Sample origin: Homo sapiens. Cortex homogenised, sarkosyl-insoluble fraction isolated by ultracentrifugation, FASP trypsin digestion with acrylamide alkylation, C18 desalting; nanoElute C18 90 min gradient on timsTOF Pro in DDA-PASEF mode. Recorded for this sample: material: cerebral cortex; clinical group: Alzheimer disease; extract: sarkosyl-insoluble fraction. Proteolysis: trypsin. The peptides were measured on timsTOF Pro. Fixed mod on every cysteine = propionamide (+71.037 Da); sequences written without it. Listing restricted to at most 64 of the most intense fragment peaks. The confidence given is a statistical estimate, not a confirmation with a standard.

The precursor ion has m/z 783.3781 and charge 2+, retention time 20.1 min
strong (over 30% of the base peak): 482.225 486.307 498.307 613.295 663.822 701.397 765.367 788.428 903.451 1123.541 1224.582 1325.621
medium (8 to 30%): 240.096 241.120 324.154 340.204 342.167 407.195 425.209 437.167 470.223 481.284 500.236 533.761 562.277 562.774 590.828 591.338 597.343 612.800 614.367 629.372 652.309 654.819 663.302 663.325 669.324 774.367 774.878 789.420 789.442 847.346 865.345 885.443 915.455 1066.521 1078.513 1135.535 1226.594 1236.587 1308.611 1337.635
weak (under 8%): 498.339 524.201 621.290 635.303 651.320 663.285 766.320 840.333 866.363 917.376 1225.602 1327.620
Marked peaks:
ion	m/z
y4	486.31
y5 +Q	614.37
y6 +S	701.40
y7 +S	788.43
y8 +D	903.45
y9 +Y	1066.52
y9++	533.76
y10 +G	1123.54
y10++	562.28
y11 +T	1224.58
y11++	612.80
y12 +T	1325.62
y12++	663.33
b2 +(+26.02)-DV	241.12
b3 +T	342.17
b5 +TG	500.24
b6 +Y	663.30
y5-NH3	597.34
y8-H2O	885.44
y12-NH3	1308.61
y12-NH3++	654.82
b3-H2O	324.15
b4-H2O	425.21
b5-H2O	482.23
b8-H2O	847.35
a6	635.30
precursor-H2O++	774.37
int. TGYD	437.17
y12++ isotope	663.82
Possible identities:
  (+26.02)-DVTTGYDSSQPNKK - high
Precursor error: +3.0 ppm
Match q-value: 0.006
Precursor neutral mass: 1564.742 Da